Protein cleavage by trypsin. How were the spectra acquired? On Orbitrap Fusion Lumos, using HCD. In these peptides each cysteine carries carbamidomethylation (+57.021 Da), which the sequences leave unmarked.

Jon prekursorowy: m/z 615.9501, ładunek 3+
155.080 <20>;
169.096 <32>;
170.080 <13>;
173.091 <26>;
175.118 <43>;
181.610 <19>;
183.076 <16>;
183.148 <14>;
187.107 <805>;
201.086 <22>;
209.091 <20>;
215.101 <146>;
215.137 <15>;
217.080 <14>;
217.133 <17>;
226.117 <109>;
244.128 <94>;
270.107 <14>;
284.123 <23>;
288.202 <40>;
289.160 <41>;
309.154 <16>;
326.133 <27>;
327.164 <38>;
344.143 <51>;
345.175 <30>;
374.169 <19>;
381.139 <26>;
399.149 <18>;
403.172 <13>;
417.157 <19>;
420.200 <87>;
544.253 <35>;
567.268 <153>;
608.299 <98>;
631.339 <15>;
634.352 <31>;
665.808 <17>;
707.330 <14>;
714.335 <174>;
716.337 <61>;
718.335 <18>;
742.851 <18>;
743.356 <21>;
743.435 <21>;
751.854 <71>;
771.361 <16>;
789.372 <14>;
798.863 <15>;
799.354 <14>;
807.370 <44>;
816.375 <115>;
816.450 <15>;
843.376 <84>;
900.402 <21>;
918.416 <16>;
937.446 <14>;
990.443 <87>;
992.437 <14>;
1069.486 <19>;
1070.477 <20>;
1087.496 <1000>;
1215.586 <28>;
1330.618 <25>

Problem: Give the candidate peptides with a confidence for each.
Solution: DVEATDKPFEFFMNR 99%

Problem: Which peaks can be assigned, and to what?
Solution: 1087.50 y8, 187.11 a2, 714.34 y5, 567.27 y4, 215.10 b2, 816.38 y13^2+, 608.30 y9^2+, 244.13 internal-DK, 990.44 y7, 420.20 y3, 843.38 y6, 751.85 y12^2+, 716.34 y11^2+, 344.14 b3, 807.37 y13-H2O^2+, 175.12 y1, 289.16 y2, 327.16 internal-TDK-H2O, 544.25 y8^2+, 345.18 internal-TDK, 1215.59 y9, 326.13 b3-H2O, 173.09 internal-AT, 1330.62 y10, 201.09 internal-EA, 743.36 y12-H2O^2+ iso1, 1070.48 y8-NH3, 155.08 internal-AT-H2O, 374.17 internal-PFE, 417.16 internal-EATD, 1069.49 y8-H2O, 742.85 y12-H2O^2+, 665.81 y10^2+, 183.08 internal-EA-H2O, 707.33 y11-H2O^2+, 217.08 internal-TD, 403.17 y3-NH3

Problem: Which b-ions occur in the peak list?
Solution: b2 and b3.